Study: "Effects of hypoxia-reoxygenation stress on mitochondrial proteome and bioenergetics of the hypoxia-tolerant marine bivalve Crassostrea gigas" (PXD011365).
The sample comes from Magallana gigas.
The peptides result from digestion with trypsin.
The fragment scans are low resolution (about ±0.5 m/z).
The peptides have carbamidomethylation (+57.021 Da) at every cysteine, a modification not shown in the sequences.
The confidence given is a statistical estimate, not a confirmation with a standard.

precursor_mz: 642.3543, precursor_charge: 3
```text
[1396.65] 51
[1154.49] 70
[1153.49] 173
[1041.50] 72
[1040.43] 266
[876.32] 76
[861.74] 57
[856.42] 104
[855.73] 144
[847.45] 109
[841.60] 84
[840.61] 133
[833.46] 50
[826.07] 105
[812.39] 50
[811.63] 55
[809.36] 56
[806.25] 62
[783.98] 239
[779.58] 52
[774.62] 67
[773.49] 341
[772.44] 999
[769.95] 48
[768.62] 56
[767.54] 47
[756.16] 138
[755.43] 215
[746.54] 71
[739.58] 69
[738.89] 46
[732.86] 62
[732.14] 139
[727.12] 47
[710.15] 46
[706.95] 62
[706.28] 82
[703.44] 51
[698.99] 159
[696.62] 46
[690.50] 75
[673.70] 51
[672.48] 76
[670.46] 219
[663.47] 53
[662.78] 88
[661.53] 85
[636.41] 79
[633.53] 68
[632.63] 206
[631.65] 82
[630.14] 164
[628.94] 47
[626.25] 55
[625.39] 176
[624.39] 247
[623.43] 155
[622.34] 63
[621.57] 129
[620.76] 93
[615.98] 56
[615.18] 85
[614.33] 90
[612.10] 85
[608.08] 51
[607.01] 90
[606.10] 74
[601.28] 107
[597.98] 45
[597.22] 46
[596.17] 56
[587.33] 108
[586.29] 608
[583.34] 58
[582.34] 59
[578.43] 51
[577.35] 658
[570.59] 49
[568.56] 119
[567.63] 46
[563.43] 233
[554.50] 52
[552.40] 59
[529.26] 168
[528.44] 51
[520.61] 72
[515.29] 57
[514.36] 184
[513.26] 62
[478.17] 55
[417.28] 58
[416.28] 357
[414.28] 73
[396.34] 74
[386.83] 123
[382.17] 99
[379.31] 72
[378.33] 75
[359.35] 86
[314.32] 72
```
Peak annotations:
- 359.35: y3 +LAR
- 416.28: y4 +G
- 529.26: y5 +I
- 586.29: y6 +G
- 772.44: y7 +W
- 386.83: y7++
- 614.33: y11++
- 662.78: y12++ +P
- 706.28: y13++ +S
- 855.73: y16++ +VEA
- 314.32: b3 +TLV
- 514.36: b5 +EA
- 601.28: b6 +S
- 1040.43: b10
- 1153.49: b11 +I
- 577.35: b11++
- 670.46: b12++ +W
- 1396.65: b13 +G
- 698.99: b13++
- 783.98: b15++ +IG
- 840.61: b16++ +L
- 661.53: b12-H2O++
- 755.43: b14++ or y7-NH3
- 417.28: y4 M+1
- 515.29: b5 M+1
- 587.33: y6 M+1
- 773.49: y7 M+1
- 1041.50: b10 M+1
- 1154.49: b11 M+1
Assignment: TLVEASPLDNIWGIGLAR [confident]
Mods: none
Theoretical neutral mass: 1924.0418 Da
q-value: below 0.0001
Precursor neutral mass: 1924.041 Da
Order not shown by the fragments: T1-L2, E4-A5, L8-N10, A17-R18